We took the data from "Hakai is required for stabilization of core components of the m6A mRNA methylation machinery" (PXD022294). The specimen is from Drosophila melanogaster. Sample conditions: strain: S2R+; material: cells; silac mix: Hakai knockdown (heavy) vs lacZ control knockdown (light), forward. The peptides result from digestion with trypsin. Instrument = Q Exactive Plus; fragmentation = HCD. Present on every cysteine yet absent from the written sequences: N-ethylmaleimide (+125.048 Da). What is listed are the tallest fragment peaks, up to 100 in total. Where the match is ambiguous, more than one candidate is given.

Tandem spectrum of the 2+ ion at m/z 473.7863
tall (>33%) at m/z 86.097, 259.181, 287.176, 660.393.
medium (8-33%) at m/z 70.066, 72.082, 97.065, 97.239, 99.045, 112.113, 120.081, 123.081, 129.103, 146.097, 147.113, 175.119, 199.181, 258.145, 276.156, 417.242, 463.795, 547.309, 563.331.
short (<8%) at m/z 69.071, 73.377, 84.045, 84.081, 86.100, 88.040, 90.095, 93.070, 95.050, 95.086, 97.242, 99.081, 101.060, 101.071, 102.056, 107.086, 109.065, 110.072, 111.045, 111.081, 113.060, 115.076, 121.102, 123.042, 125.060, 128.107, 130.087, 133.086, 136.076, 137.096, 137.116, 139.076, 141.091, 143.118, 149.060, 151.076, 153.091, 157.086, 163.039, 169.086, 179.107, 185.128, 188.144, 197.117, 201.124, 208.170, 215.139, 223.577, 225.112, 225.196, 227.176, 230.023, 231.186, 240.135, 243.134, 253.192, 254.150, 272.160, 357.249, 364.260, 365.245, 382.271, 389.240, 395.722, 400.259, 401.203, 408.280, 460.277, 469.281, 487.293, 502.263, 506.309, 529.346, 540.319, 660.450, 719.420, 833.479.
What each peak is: none
Interpretation: no reliable match